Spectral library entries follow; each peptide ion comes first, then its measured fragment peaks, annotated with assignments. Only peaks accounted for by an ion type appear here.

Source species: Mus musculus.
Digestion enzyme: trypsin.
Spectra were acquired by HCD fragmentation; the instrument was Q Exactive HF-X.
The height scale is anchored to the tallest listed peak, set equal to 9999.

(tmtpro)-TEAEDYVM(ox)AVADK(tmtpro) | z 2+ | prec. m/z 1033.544
[136.077,5786] <imm Y>
[305.215,5150] <tag ion>
[406.265,1575] <b1>
[451.324,9999] <y1>
[535.309,2378] <b2>
[566.352,3084] <y2>
[606.347,1967] <b3>
[637.390,5358] <y3>
[735.392,1946] <b4>
[736.457,2381] <y4>
[807.497,2291] <y5>
[850.418,9053] <b5>
[890.534,3358] <y6-CH4SO>
[985.486,2507] <a6>
[1001.543,5267] <precursor-CH4SO++>
[1013.482,5781] <b6>
[1084.551,3000] <a7>
[1112.552,5353] <b7>
[1152.667,1515] <y8-CH4SO>
[1195.587,2211] <b8-CH4SO>
[1266.629,2248] <b9-CH4SO>
[1365.698,1903] <b10-CH4SO>
How sure: firm, 99%

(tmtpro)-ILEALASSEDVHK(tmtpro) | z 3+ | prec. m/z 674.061
[110.072,8786] <imm H>
[175.072,882] <int SS>
[185.129,910] <int AL>
[243.134,697] <int LE>
[245.078,711] <int ED>
[256.166,803] <int ALA>
[294.694,8117] <y2++>
[305.214,2641] <tag ion>
[418.300,3595] <b1>
[451.322,9136] <y1>
[531.386,1991] <b2>
[553.296,834] <y7++>
[588.382,6537] <y2>
[660.428,5555] <b3>
[668.056,636] <precursor-H2O+++>
[687.451,1331] <y3>
[731.465,9999] <b4>
[802.474,936] <y4>
[816.559,718] <a5>
[844.549,4692] <b5>
[915.587,2937] <b6>
[1002.619,1273] <b7>
[1018.552,1050] <y6>
[1105.585,1412] <y7>
[1176.620,1743] <y8>
[1333.719,2533] <b10>
How sure: firm, 99%